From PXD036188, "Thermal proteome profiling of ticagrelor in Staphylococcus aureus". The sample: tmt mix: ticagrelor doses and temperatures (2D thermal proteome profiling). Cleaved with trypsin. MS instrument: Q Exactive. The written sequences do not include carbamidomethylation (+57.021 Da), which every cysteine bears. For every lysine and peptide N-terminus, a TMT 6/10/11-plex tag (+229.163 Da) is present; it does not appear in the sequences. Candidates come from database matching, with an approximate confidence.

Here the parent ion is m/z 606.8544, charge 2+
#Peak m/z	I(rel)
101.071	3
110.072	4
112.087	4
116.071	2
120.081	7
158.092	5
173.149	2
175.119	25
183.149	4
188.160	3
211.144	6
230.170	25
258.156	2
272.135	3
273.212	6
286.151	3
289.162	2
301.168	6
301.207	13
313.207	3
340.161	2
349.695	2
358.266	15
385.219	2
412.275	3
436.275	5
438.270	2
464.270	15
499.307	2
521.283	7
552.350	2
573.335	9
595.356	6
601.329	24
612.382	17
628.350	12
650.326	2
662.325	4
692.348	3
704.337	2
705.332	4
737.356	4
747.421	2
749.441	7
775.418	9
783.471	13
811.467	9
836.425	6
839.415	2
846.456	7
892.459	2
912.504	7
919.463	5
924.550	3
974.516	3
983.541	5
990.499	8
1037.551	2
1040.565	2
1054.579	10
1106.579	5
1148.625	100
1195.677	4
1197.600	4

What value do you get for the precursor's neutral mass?
The m/z less the proton mass (1.00728), all multiplied by 2, is 1211.694 Da.

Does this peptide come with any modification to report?
The answer is no.

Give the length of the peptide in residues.
8 amino acid residues.

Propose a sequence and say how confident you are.
AYHPLLNR (confident, 99%)

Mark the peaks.
- 230.170: cleaved tag
- 175.119: y1
- 601.329: b3
- 612.382: y5
- 464.270: b2
- 301.207: b1
- 783.471: a5
- 573.335: a3
- 811.467: b5
- 912.504: y7
- 749.441: y6
- 273.212: a1
- 595.356: y5-NH3
- 436.275: a2
- 158.092: y1-NH3
- 112.087: imm. R-NH3
- 110.072: imm. H
- 272.135: y2-NH3
- 924.550: b6
- 438.270: internal PLLN
- 385.219: y3-NH3
- 349.695: b4^2
- 289.162: y2

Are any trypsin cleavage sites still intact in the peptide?
No missed cleavages.